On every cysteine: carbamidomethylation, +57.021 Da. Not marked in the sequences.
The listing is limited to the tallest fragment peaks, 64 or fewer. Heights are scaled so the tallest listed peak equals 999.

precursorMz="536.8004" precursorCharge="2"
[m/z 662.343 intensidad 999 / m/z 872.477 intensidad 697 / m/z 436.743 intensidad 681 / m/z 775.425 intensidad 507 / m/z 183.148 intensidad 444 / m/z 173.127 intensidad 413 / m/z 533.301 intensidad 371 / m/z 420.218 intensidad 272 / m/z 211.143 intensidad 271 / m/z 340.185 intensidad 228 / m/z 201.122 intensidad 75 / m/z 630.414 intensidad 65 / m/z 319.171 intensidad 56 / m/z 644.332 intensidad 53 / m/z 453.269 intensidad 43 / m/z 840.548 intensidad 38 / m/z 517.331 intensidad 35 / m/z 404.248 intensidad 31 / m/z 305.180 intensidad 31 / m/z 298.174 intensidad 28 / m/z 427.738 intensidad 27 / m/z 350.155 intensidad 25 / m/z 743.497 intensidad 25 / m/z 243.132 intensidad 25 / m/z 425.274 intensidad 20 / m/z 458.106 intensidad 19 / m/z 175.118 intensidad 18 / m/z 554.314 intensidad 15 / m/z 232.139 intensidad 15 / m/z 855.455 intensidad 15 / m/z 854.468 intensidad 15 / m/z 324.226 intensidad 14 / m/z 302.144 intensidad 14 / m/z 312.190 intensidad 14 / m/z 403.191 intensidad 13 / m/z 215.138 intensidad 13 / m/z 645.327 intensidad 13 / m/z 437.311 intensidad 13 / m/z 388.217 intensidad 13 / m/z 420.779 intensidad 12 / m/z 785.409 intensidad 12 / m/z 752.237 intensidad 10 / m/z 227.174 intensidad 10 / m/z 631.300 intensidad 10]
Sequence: SLPLEITSGR [99%]
Formula: C46H81N13O16
Monoisotopic mass: 1071.5924 Da
Share of listed intensity explained: 93%
Bond coverage: 8 of 9
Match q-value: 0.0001
Protein: Myosin IF (Myo1f, Q8CG29)
Protein positions: 966-975
Protein's organism: Mus musculus
Observed mass: 1071.586 Da
Residues the ladder does not order: S1-L2
Peak identities: 173.127 is a2, 175.118 is y1, 183.148 is internal LP-CO, 201.122 is b2, 211.143 is internal LP, 215.138 is internal IT, 232.139 is y2, 243.132 is internal LE, 298.174 is b3, 302.144 is y3-NH3, 319.171 is y3, 324.226 is internal LPL, 340.185 is internal PLE, 388.217 is y7²⁺, 403.191 is y4-NH3, 420.218 is y4, 427.738 is y8-H2O²⁺, 436.743 is y8²⁺, 453.269 is internal LPLE, 533.301 is y5, 554.314 is internal PLEIT, 644.332 is y6-H2O, 662.343 is y6, 775.425 is y7, 854.468 is y8-H2O, 855.455 is y8-NH3, 872.477 is y8

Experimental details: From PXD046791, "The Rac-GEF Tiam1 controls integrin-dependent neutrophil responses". Sample species: Mus musculus. Conditions of this sample: material: neutrophils; treatment: fMLP; bait GST-Rac1-G15A; extract: GST-Rac1-G15A pull-down, high-pH reversed-phase fractions. Cleaved with trypsin. Run on Orbitrap Fusion Lumos, fragmented with HCD.